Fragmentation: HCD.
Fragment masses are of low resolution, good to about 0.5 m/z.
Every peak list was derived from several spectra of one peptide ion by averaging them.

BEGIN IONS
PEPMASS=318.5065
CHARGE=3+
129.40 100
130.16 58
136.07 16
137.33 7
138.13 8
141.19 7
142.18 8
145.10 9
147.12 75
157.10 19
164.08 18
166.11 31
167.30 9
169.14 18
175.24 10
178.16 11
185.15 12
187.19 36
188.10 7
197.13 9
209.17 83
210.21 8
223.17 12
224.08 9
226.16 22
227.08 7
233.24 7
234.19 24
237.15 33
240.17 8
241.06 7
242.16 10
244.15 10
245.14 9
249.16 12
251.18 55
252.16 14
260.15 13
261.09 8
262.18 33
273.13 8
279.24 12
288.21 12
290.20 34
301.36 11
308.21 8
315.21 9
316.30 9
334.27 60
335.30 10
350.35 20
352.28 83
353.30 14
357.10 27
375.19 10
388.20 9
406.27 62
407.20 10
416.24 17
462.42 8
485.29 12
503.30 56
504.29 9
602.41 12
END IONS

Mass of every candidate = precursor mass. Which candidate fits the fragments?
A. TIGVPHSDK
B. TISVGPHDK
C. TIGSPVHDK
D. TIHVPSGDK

D fits best.

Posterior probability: 99%
Assigned peaks:
147.12 → y1
262.18 → y2
406.27 → y4
503.30 → y5
602.41 → y6
352.28 → b3
226.16 → b4^2
244.15 → y2-18
197.13 → b2-18
334.27 → b3-18
187.19 → a2
353.30 → b3 M+1
407.20 → y4 M+1
504.29 → y5 M+1